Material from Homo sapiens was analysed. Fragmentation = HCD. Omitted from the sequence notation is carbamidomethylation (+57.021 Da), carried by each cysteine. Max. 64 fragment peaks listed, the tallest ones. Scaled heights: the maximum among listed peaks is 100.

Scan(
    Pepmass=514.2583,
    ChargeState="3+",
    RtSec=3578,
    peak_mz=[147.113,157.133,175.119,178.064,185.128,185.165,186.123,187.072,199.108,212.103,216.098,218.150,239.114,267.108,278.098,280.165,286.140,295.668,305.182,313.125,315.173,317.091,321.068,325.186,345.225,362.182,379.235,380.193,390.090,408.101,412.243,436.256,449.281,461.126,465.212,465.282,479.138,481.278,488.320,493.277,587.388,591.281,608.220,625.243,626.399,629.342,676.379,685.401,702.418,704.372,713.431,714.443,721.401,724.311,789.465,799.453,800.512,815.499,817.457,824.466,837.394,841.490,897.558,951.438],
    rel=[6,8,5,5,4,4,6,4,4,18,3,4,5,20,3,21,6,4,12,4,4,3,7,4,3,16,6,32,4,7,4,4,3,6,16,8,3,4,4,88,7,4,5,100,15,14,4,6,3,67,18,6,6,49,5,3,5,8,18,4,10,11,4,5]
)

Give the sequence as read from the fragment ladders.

The precursor is at m/z 514.2583, its charge is 3+, and its neutral mass is 1539.753 Da.

The y-ion series, read from the C-terminus, with a start of 19.018 (water plus a proton):
y1 147.113: +128.095 = K
y2 218.150: +71.037 = A
y3 305.182: +87.032 = S
y4 465.212: +160.030 = C(+57.02)
y5 625.243: +160.031 = C(+57.02)
y6 724.311: +99.068 = V
y7 837.394: +113.083 = L/I
y8 951.438: +114.044 = N
Whole peptide (MH+) minus the last y ion: 589.32 = a gap (residues unknown)

b series | from N-terminus | start H+ (1.007):
b2 267.108: +266.101 = tentatively E + H, order unknown
b3 380.193: +113.085 = L/I
b4 493.277: +113.084 = L/I
b6 704.372: +211.095 = tentatively N + P, order unknown
b7 817.457: +113.085 = L/I

Between the cleavages of b 493.277 and y 951.438, by the precursor mass: 97.05 = P

Result: [266.101 Da]LLPNLVCCSAK, incomplete where a mass is shown. Read L as L or I.

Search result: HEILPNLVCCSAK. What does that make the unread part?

HE weighs 266.102, for the gap of 266.101.
Whole peptide: calculated 1539.754 Da, measured 1539.753.

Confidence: confident
Peak annotations: 147.113 [y_1], 212.103 [internal PN], 218.150 [y_2], 239.114 [a_2], 267.108 [b_2], 295.668 [b_5++], 305.182 [y_3], 313.125 [y_5++], 321.068 [internal CC], 325.186 [internal LPN], 362.182 [b_3-H2O], 380.193 [b_3], 390.090 [internal CCS-H2O], 408.101 [internal CCS], 465.212 [y_4], 465.282 [a_4], 479.138 [internal CCSA], 493.277 [b_4], 608.220 [y_5-NH3], 625.243 [y_5], 676.379 [a_6], 704.372 [b_6], 724.311 [y_6], 789.465 [a_7], 817.457 [b_7], 837.394 [y_7], 951.438 [y_8]